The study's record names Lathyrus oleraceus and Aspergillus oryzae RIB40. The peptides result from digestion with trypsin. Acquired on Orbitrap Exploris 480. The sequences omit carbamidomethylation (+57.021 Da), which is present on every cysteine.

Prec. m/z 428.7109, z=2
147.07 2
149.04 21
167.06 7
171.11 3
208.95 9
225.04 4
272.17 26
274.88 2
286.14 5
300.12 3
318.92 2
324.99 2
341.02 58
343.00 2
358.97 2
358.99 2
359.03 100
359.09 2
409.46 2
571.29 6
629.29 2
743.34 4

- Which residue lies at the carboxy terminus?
  Arginine, R.

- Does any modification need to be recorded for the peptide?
  No, there is none to report.

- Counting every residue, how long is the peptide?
  The peptide has 8 residues.

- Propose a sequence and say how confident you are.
  IGDPSDPR
Probability: 0.95
Not ruled out: none close

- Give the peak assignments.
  {"y2": 272.17, "y5": 571.29, "y7": 743.34, "b2": 171.11, "b3": 286.14}